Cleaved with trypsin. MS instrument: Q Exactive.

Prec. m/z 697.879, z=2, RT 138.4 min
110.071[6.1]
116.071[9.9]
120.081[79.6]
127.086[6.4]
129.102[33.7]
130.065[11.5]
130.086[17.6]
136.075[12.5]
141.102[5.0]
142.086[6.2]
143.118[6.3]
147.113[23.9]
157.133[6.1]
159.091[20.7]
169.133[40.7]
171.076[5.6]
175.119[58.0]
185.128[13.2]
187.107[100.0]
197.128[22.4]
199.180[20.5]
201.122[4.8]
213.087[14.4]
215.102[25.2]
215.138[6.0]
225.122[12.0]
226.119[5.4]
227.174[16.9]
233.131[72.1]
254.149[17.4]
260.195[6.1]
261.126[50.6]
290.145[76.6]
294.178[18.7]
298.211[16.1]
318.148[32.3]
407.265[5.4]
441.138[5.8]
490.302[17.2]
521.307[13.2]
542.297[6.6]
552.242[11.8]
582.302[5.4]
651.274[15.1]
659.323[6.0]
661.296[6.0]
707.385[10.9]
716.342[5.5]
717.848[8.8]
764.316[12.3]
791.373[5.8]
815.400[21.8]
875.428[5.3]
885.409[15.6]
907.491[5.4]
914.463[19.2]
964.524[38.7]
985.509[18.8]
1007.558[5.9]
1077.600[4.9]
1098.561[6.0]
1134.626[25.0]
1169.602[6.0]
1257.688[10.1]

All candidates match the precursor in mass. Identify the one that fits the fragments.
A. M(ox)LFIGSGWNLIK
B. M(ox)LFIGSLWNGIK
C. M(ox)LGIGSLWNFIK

C.

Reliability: 99%
Fragment ions: [(120.08, "immonium F"), (129.10, "y1-18"), (130.09, "y1-17"), (147.11, "y1"), (159.09, "immonium W"), (197.13, "b2-64"), (233.13, "a2"), (254.15, "b3-64"), (260.20, "y2"), (261.13, "b2"), (318.15, "b3"), (407.27, "y3"), (521.31, "y4"), (707.39, "y5"), (907.49, "y7"), (964.52, "y8"), (1077.60, "y9"), (1134.63, "y10")]